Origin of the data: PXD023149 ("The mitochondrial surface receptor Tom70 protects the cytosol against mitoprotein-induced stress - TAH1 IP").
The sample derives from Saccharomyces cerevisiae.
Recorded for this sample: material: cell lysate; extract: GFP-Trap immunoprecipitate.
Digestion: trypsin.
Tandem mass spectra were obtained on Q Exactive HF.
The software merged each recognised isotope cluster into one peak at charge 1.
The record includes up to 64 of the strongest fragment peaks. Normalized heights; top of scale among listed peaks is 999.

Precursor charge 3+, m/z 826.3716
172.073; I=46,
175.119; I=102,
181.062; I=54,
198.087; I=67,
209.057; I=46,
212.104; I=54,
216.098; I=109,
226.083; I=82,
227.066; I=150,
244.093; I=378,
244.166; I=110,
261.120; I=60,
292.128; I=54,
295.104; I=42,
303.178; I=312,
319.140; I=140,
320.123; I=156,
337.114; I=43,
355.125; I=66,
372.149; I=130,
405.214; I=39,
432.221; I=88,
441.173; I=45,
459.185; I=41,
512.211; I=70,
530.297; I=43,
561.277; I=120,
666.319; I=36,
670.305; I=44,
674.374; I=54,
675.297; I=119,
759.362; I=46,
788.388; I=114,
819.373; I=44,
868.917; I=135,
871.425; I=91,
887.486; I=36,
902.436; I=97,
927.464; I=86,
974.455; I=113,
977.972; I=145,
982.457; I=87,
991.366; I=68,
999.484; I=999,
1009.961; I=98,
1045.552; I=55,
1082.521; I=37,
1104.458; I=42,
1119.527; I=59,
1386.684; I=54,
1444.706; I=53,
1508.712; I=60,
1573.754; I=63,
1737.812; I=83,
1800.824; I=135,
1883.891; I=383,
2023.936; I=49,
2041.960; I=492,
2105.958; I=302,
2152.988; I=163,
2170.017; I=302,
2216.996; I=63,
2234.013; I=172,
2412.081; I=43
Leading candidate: DQQSAFYEILNM(+15.99)PNLNEEQR with a sodium ion in place of a proton (+21.982 Da) (unlocalised)
ID confidence: 90%
Alternatives: none in contention
Protein: Immunoglobulin G-binding protein A (spa, P38507); Location: 103-122; Precursor neutral mass: 2476.093 Da
Annotated peaks: {"y(1)+": 175.12, "int. PN": 212.10, "a(2)+": 216.10, "b(2)-H2O+": 226.08, "b(2)-NH3+": 227.07, "b(2)+": 244.09, "y(2)+": 303.18, "b(3)-NH3+": 355.13, "b(3)+": 372.15, "y(3)+": 432.22, "b(4)-H2O+": 441.17, "b(4)+": 459.19, "b(5)-H2O+": 512.21, "y(5)+": 675.30, "y(6)+": 788.39, "y(13)++": 819.37, "y(7)+": 902.44, "y(15)++": 974.46, "y(16)-CH4SO++": 977.97, "y(8)-NH3+": 982.46, "b(8)+": 991.37, "y(8)+": 999.48, "y(16)++": 1009.96, "y(9)-CH4SO+": 1082.52, "b(9)+": 1104.46, "y(13)-CH4SO+": 1573.75, "y(14)+": 1800.82, "y(15)-CH4SO+": 1883.89, "y(17)-CH4SO+": 2041.96, "y(17)+": 2105.96, "y(18)-CH4SO+": 2170.02, "y(18)-NH3+": 2217.00, "y(18)+": 2234.01}